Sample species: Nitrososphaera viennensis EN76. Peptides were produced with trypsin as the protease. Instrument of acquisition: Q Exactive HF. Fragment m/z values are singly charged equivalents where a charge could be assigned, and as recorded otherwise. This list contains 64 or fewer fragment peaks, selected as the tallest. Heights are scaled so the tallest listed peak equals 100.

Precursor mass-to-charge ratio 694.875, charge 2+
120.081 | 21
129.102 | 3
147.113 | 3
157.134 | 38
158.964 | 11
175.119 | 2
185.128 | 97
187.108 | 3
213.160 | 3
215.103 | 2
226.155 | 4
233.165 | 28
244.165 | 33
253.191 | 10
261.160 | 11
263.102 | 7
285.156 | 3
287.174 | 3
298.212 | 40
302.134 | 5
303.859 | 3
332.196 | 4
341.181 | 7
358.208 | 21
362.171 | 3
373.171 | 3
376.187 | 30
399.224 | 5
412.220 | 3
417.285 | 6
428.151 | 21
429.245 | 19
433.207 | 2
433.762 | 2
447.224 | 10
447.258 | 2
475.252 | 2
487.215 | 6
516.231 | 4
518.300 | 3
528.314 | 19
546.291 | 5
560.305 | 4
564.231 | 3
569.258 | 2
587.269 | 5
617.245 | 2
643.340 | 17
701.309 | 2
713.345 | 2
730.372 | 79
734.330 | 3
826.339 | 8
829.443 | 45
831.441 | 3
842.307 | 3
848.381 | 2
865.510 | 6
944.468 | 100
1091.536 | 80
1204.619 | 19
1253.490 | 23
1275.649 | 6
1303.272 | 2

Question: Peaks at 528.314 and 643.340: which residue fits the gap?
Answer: The match is aspartate (D): gap 115.026, residue mass 115.027.

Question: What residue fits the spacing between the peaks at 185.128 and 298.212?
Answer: Subtraction gives 113.084, which matches the residue mass of leucine or isoleucine (L/I) (113.084).

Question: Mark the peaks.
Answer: 147.113 y1, 244.165 y2, 358.208 y3, 429.245 y4, 528.314 y5, 643.340 y6, 730.372 y7, 829.443 y8, 944.468 y9, 1091.536 y10, 1204.619 y11, 1275.649 y12, 185.128 b2, 298.212 b3, 560.305 b5, 129.102 y1-18, 226.155 y2-18, 341.181 y3-17, 412.220 y4-17, 713.345 y7-17, 157.134 a2, 187.108 int(VS), 215.103 int(DV), 233.165 int(LF-28), 261.160 int(LF), 263.102 int(FD), 285.156 int(VAN), 302.134 int(DVS), 332.196 int(ALF), 362.171 int(FDV), 373.171 int(SDVA), 376.187 int(LFD), 447.224 int(ALFD), 475.252 int(LFDV), 120.081 immonium F

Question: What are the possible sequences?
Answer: LALFDVSDVANPK (firm, 99%)